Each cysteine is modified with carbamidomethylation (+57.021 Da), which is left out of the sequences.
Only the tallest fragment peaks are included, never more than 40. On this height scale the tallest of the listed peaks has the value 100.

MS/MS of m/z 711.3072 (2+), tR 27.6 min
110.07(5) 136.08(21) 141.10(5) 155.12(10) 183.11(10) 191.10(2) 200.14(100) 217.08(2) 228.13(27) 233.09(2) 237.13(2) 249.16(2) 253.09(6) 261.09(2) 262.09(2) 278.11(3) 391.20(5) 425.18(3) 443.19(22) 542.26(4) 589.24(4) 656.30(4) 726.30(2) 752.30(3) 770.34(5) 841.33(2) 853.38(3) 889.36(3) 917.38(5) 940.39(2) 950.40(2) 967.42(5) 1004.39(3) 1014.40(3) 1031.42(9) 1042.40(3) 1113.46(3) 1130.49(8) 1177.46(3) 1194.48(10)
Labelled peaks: 191.10 y2 +TA, 443.19 y4 +HD, 542.26 y5 +V, 656.30 y6 +N, 770.34 y7 +N, 917.38 y8 +M(+15.99), 1031.42 y9 +N, 1194.48 y10 +Y, 228.13 b2 +NI, 391.20 b3 +Y, 425.18 y4-H2O, 853.38 y8-CH4SO, 967.42 y9-CH4SO, 1014.40 y9-NH3, 1130.49 y10-CH4SO, 1177.46 y10-NH3, 200.14 a2, 217.08 int(DT), 237.13 int(VH), 253.09 int(HD), 262.09 int(NM(+15.99)), 278.11 int(YN), 110.07 H immonium, 136.08 Y immonium
Proposed peptide: NIYNM(+15.99)NNVHDTA, probability 99%
Elemental formula: C58H88N18O22S | Calculated monoisotopic mass: 1420.6041 Da | Mass error: -3.0 ppm | Share of listed intensity explained: 82% | Cleavages seen: 8 of 11 | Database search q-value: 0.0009 | Taxon: Plasmodium falciparum | Cleavage: one end was not made by the enzyme

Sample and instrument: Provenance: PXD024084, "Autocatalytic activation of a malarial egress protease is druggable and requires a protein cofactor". Source organism: Plasmodium falciparum 3D7. Sample details: material: schizonts (in human erythrocytes); extract: anti-HA immunoprecipitate, SDS-PAGE gel band; fraction: gel band J. Digestion was done with trypsin. Spectra were acquired by HCD fragmentation; the instrument was Orbitrap Fusion Lumos.